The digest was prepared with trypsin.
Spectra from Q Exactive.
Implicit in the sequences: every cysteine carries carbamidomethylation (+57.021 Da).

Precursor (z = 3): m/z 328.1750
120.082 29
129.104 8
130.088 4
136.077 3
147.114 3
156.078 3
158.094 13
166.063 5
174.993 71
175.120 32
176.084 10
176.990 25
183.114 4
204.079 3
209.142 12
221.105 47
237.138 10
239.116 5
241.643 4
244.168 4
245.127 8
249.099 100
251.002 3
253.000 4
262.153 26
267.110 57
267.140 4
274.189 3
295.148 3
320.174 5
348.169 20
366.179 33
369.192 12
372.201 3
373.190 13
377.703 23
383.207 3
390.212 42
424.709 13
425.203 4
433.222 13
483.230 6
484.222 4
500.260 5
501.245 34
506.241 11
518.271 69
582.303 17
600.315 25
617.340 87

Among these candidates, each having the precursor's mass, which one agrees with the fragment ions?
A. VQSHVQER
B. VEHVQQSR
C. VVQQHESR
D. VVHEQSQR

B

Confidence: 99%
Peak assignments:
158.09: y1-NH3
175.12: y1
209.14: HV-CO internal
237.14: HV internal
239.12: EH-CO internal
245.13: y2-NH3
249.10: EH-H2O internal
262.15: y2
267.11: EH internal
348.17: b3-H2O
366.18: b3
369.19: y6-NH3^2+
372.20: y3-H2O
377.70: y6^2+
390.21: y3
433.22: y7-H2O^2+
500.26: y4-H2O
501.25: y4-NH3
518.27: y4
600.32: y5-NH3
617.34: y5